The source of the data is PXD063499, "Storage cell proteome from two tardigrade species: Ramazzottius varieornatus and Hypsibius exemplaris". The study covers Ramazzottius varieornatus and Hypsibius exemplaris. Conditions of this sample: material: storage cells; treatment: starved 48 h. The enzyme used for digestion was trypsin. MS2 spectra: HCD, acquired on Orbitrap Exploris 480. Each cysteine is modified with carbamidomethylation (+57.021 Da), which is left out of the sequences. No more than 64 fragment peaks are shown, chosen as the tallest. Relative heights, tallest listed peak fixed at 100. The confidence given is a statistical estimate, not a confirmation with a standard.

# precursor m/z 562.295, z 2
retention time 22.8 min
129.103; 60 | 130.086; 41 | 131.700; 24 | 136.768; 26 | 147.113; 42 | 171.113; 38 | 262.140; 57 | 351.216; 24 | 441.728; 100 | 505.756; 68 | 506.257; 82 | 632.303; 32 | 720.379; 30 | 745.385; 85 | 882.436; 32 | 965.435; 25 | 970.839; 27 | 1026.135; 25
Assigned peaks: 147.113 is y1 | 262.140 is y2 | 632.303 is y6 | 745.385 is y7 | 882.436 is y8 | 441.728 is y8²⁺ | 505.756 is y10²⁺ | 171.113 is b2 | 720.379 is b7 | 129.103 is y1-H2O | 130.086 is y1-NH3 | 506.257 is y10²⁺ 13C
Sequence: IGAHLNNAADK
Assignment confidence: 0.99
Mods: none | Molecular formula: C47H78N16O16 | Calculated monoisotopic mass: 1122.5782 Da | Matched intensity: 82% | Cleavages seen: 8 of 10 | Species: Hypsibius exemplaris | Residues whose order the peaks leave open: none